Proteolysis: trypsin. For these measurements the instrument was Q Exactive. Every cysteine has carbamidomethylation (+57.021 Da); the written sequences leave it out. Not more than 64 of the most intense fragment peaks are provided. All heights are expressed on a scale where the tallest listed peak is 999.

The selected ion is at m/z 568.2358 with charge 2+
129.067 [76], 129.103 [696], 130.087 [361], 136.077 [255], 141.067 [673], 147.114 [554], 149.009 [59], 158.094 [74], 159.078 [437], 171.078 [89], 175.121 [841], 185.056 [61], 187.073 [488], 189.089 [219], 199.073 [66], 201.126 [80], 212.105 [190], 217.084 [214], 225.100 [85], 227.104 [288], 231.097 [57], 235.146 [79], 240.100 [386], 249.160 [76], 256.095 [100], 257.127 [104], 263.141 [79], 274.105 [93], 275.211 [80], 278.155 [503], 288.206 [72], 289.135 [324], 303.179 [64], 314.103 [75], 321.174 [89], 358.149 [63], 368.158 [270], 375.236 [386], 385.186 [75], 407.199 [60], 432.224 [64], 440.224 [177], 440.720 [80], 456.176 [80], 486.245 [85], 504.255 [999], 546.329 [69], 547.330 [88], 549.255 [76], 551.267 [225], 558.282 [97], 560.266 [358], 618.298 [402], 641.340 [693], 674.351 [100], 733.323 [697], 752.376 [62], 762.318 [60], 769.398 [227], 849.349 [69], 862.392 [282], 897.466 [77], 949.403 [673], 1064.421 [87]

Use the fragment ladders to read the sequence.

Precursor at m/z 568.2358 and 2+, hence neutral mass 1134.457 Da.

In the y series, reading runs from the C-terminus and begins at water plus a proton (19.018):
y1 147.114: +128.096 = K
y2 278.155: +131.041 = M
y3 407.199: +129.044 = E
y4 504.255: +97.056 = P
y5 618.298: +114.043 = N
y6 733.323: +115.025 = D
y8 949.403: +216.080 = perhaps D + T, or E + S (order unknown)
y9 1064.421: +115.018 = D
Last y -> MH+ (whole peptide): 71.04 = A

b series, reading in from the N-terminus, initial value a proton (1.007):
b? 187.073: +186.066 = perhaps W, or A + D, or E + G (order unknown)
b? 274.105: +87.032 = S

Between the cleavages of b 274.105 and y 733.323, by the precursor mass: 129.04 = E

The peptide ADSEDNPEMK is the match, with a theoretical mass of 1134.450 Da.

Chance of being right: 99%
Annotation: {"y4": 504.255, "y6": 733.323, "y1-H2O": 129.103, "y8": 949.403, "y1": 147.114, "y2": 278.155, "b2": 187.073, "a2": 159.078, "y5": 618.298, "y1-NH3": 130.087, "b3-H2O": 256.095, "b3": 274.105, "y9": 1064.421, "y4-H2O": 486.245, "internal EDNP": 456.176, "internal PEM": 358.149, "y3": 407.199}